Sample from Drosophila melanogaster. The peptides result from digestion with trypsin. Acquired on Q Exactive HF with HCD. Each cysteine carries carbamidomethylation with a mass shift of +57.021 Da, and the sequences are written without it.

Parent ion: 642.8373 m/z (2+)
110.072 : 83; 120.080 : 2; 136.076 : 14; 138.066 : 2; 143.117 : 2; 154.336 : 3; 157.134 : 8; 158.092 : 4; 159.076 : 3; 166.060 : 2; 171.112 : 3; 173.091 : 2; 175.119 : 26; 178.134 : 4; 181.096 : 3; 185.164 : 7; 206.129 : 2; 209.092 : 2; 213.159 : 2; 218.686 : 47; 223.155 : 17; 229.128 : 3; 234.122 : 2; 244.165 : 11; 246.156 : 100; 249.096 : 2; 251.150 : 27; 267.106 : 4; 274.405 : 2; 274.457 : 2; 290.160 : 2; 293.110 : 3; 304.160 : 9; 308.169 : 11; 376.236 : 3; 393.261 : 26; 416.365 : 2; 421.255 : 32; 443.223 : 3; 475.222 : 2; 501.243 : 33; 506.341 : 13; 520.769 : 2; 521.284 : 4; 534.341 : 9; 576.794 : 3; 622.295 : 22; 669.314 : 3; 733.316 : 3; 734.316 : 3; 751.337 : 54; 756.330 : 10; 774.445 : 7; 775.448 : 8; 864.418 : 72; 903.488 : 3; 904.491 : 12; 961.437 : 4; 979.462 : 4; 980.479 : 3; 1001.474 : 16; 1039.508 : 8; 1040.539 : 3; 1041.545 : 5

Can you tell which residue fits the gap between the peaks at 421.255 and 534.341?
The match is leucine or isoleucine (L/I): gap 113.086, residue mass 113.084.

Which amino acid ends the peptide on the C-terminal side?
Arginine, R.

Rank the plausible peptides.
{"LGLHLEFNDAR": 0.99}

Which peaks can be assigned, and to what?
y1 175.119
y2 246.156
y4 475.222
y5 622.295
y6 751.337
y7 864.418
y8 1001.474
y8++ 501.243
b2 171.112
b4 421.255
b5 534.341
b9 1039.508
y1-NH3 158.092
y2-NH3 229.128
y6-NH3 734.316
a2 143.117
a4 393.261
a5 506.341
int(LH-CO) 223.155
int(LH) 251.150
int(GLH) 308.169
imm. H 110.072
imm. F 120.080

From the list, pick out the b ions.
b2, b4, b5 and b9.

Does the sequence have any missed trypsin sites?
No missed sites.